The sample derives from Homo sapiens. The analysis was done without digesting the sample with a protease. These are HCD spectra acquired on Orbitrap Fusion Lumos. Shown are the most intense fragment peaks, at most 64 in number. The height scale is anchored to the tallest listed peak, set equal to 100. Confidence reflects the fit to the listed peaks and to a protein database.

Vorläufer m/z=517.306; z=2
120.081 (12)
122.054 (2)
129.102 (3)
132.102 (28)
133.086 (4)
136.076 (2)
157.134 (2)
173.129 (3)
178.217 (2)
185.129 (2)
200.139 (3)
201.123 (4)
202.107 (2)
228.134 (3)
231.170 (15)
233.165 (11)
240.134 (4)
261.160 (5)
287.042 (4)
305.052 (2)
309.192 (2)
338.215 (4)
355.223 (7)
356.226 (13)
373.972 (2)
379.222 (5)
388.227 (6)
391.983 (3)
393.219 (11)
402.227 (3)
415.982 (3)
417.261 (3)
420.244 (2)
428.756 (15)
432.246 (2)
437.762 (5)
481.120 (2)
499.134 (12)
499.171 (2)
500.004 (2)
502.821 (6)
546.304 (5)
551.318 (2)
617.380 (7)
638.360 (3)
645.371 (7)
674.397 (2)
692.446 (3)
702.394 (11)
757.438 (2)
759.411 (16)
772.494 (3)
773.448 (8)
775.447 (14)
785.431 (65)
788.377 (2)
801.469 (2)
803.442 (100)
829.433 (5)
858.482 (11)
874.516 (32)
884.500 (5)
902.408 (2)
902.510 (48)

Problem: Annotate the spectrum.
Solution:
120.081 immonium F
132.102 y1
173.129 int. TV-CO
201.123 int. TV
231.170 y2
233.165 a2
261.160 b2
393.219 b7-H2O++
402.227 b7++
417.261 b3
546.304 b4
617.380 a5
645.371 b5
674.397 a6
702.394 b6
773.448 y7
775.447 a7
785.431 b7-H2O
803.442 b7
874.516 a8
884.500 b8-H2O
902.510 b8

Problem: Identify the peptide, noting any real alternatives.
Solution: FIREVGTVL, 0.99

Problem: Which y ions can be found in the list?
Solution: y1, y2 and y7.